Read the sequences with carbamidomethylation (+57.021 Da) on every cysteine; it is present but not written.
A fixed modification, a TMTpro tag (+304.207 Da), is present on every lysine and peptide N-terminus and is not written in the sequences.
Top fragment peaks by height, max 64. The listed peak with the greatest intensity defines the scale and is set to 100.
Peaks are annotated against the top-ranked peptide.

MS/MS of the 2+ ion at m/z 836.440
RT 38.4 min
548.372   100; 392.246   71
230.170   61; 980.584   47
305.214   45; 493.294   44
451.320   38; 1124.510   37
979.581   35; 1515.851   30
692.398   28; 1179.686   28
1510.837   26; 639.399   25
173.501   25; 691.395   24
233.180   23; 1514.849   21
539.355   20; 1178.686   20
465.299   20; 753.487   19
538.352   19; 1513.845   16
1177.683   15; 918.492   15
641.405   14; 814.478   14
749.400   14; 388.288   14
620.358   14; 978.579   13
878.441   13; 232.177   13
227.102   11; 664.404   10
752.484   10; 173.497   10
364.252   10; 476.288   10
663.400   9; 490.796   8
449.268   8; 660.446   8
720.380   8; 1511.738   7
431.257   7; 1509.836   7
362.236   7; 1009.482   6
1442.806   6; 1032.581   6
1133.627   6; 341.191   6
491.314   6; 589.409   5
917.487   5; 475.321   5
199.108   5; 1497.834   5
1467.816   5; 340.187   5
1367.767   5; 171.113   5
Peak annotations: [(305.214, "tag ion"), (364.252, "a1"), (392.246, "b1"), (451.320, "y1"), (491.314, "b2"), (548.372, "y2"), (620.358, "b3"), (663.400, "y3"), (749.400, "b4"), (878.441, "b5"), (1009.482, "b6"), (1124.510, "b7")]
Likeliest peptide: SVEEEMDPK (0.99)
Modifications: only the fixed ones | Chemical formula: C59[13C]14H120N12[15N]4O25S | Explained intensity: 31% | Protein: Calcium/calmodulin-dependent protein kinase type IV (Camk4, P13234) | Neutral mass: 1670.865 Da | Stretches of unproven order: none
Probably mixed in: STPTPELTSK/2 at m/z 834.99, with b2 493.294, y2 538.352, y3 639.399, b4 691.395, y4 752.484, b6 917.487, y6 978.579

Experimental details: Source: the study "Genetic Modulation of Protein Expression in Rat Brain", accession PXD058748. Sample from Rattus norvegicus. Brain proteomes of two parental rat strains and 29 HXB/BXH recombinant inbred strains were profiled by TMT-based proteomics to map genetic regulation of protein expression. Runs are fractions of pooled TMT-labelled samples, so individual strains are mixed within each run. Recorded for this sample: material: whole brain. Proteolytic enzyme: trypsin. The spectra come from Orbitrap Fusion, and fragmentation was by HCD.